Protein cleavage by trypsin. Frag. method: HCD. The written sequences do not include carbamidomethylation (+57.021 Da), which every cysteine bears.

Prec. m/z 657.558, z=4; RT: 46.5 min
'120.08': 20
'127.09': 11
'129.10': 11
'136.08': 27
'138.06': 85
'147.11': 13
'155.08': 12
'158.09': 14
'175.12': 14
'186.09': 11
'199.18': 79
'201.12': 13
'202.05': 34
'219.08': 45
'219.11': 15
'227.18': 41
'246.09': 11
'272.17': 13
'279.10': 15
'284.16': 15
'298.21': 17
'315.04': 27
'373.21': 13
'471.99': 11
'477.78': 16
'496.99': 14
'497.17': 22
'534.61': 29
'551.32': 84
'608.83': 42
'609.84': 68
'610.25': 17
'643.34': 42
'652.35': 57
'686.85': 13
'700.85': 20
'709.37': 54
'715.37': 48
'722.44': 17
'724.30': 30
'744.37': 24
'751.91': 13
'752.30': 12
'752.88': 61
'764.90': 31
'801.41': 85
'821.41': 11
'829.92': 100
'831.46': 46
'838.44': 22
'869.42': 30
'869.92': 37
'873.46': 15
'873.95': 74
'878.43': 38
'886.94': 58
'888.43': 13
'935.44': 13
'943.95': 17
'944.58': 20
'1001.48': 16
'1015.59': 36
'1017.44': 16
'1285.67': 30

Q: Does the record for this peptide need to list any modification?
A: Yes, modified as follows: oxidation on M2.

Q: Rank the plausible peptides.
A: AM(+15.99)YDLNMNGPSNSDFTNPLTRPR
Chance of being right: 99%

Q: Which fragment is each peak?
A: y1 175.12, y2 272.17, y8(2+) 477.78, y9(2+) 551.32, y10(2+) 608.83, y11(2+) 652.35, y12(2+) 709.37, y13(2+) 752.88, y14(2+) 801.41, y14(3+) 534.61, y15(2+) 829.92, y16(2+) 886.94, b2 219.08, b4 497.17, b6 724.30, y1-NH3 158.09, y6-NH3 722.44, y11-H2O 1285.67, y11-H2O(2+) 643.34, y12-NH3(2+) 700.85, y13-NH3(2+) 744.37, y15-NH3(2+) 821.41, y16-NH3(2+) 878.43, y17-NH3(2+) 943.95, b2-CH4SO 155.08, int NM 246.09, int YD 279.10, imm F 120.08, imm Y 136.08